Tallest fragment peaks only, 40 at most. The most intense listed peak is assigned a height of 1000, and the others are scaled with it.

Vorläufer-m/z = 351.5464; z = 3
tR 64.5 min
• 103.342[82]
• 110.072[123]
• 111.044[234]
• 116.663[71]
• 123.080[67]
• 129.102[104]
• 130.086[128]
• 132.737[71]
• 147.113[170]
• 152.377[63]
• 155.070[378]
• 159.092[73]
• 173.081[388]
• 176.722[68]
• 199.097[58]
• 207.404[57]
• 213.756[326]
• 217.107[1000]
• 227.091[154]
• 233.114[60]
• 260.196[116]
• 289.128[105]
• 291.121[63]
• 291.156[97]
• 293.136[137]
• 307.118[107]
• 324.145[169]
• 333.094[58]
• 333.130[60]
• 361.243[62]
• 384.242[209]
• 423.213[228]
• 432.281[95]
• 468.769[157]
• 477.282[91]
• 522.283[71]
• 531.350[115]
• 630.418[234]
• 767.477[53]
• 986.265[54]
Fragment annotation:
ion	m/z
y1	147.113
y2	260.196
y3	361.243
y4	432.281
y5	531.350
y6	630.418
y7	767.477
y7(2+)	384.242
y8(2+)	477.282
b3	423.213
b4	522.283
y1-18	129.102
y1-17	130.086
y8-17(2+)	468.769
immonium H	110.072
immonium W	159.092
Peptide candidates:
#1 VWHVVATLK (99%)
Theoretical neutral mass: 1051.6179 Da
Share of listed intensity explained: 34%
Bonds covered: 8 of 8
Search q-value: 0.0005

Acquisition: Digestion was done with trypsin. Which instrument? Q Exactive HF.